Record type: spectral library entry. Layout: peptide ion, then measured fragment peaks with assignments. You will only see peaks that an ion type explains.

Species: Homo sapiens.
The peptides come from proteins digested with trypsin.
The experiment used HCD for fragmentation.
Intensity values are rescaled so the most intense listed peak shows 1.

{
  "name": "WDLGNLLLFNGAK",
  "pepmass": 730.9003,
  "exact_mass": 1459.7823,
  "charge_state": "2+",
  "moz": [120.081, 129.103, 147.113, 159.092, 199.180, 201.123, 218.151, 227.176, 229.117, 274.118, 275.171, 285.156, 302.114, 389.213, 398.237, 415.197, 536.282, 569.235, 649.366, 682.315, 699.345, 722.386, 722.885, 762.451, 875.540, 989.573, 1046.599, 1159.688, 1274.711],
  "rel": [0.261, 0.222, 0.205, 1.000, 0.101, 0.152, 0.116, 0.048, 0.047, 0.105, 0.126, 0.150, 0.781, 0.325, 0.116, 0.050, 0.455, 0.278, 0.569, 0.101, 0.044, 0.142, 0.143, 0.731, 0.223, 0.133, 0.494, 0.334, 0.200],
  "ion": ["imm(F)", "y1-18", "y1", "imm(W)", "LL-28 internal", "y2-17", "y2", "LL internal", "DL internal", "a2", "y3", "LGN internal", "b2", "y4", "LGNL internal", "b3", "y5", "b5-17", "y6", "b6-17", "b6", "prec-17^2", "prec-17^2 isotope", "y7", "y8", "y9", "y10", "y11", "y12"]
}
Certainty: 0.99

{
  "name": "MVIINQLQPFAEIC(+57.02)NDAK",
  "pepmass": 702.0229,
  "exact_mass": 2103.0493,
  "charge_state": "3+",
  "moz": [147.112, 201.087, 203.122, 217.134, 218.150, 228.133, 231.117, 242.148, 243.109, 245.129, 316.166, 344.200, 356.192, 447.222, 457.284, 469.277, 484.250, 582.774, 607.253, 682.355, 699.387, 720.337, 812.471, 849.377, 920.409, 940.533, 1164.538],
  "rel": [0.109, 0.065, 0.347, 0.224, 0.068, 0.109, 0.333, 0.074, 0.091, 0.119, 0.070, 0.220, 0.074, 0.081, 0.057, 0.081, 0.084, 0.435, 0.124, 0.062, 0.308, 0.257, 0.069, 0.283, 0.476, 0.093, 1.000],
  "ion": ["y1", "AE internal", "a2", "PF-28 internal", "y2", "IN internal", "b2", "QL internal", "NQ internal", "PF internal", "PFA internal", "b3", "INQ internal", "y4", "b4", "IINQ internal", "NQLQ internal", "y10^2", "y5", "b6-17", "b6", "y6", "b7", "y7", "y8", "b8", "y10"]
}
Certainty: 0.99

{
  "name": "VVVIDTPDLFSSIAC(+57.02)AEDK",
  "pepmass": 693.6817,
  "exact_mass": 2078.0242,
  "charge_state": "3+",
  "moz": [147.113, 171.149, 199.144, 262.140, 298.212, 316.113, 326.170, 328.187, 373.173, 462.218, 609.357, 622.247, 806.373, 839.456, 893.406, 952.541, 980.438, 1109.505, 1127.507, 1452.685],
  "rel": [0.348, 0.895, 1.000, 0.252, 0.480, 0.144, 0.278, 0.169, 0.175, 0.325, 0.147, 0.643, 0.322, 0.315, 0.582, 0.337, 0.838, 0.201, 0.325, 0.217],
  "ion": ["y1", "a2", "b2", "y2", "b3", "AED internal", "PDL internal", "VID internal", "y3-18", "y4", "b6-18", "y5", "y7", "b8", "y8", "b9", "y9", "y10-18", "y10", "y13"]
}
Certainty: 0.99

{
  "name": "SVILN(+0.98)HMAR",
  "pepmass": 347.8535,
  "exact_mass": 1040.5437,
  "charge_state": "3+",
  "moz": [110.071, 158.091, 159.112, 175.118, 187.107, 199.180, 227.174, 246.155, 253.092, 269.104, 360.170, 366.174, 377.195, 384.131, 497.226, 514.254, 629.280, 742.362],
  "rel": [0.095, 0.024, 1.000, 0.145, 0.117, 0.247, 0.040, 0.076, 0.068, 0.034, 0.024, 0.014, 0.174, 0.032, 0.011, 0.305, 0.188, 0.090],
  "ion": ["imm(H)", "y1-17", "a2", "y1", "b2", "IL-28 internal", "IL internal", "y2", "N(+0.98)H internal", "HM internal", "y3-17", "LN(+0.98)H internal", "y3", "N(+0.98)HM internal", "y4-17", "y4", "y5", "y6"]
}
Certainty: 0.99

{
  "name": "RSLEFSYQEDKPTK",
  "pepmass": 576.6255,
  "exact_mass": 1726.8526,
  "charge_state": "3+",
  "moz": [101.071, 102.055, 112.087, 120.081, 129.102, 130.086, 136.075, 147.112, 173.128, 181.096, 183.112, 199.108, 201.123, 226.155, 240.097, 244.129, 258.108, 345.211, 357.221, 458.269, 473.305, 486.266, 548.271, 588.330, 605.336, 633.333, 702.355, 717.376, 720.364, 828.402],
  "rel": [0.160, 0.184, 0.044, 0.442, 0.889, 0.162, 1.000, 0.223, 0.080, 0.077, 0.039, 0.086, 0.079, 0.032, 0.043, 0.035, 0.036, 0.266, 0.069, 0.043, 0.083, 0.450, 0.114, 0.074, 0.089, 0.185, 0.217, 0.126, 0.365, 0.122],
  "ion": ["imm(Q)", "imm(E)", "imm(R-17)", "imm(F)", "y1-18", "y1-17", "imm(Y)", "y1", "SL-28 internal", "PT-18 internal", "SL-18 internal", "PT internal", "SL internal", "KP internal", "QE-18 internal", "DK internal", "QE internal", "y3", "b3", "a4", "y4", "b4", "y9^2", "y5", "a5", "b5", "b6-18", "y6", "b6", "y7-17"]
}
Certainty: 0.99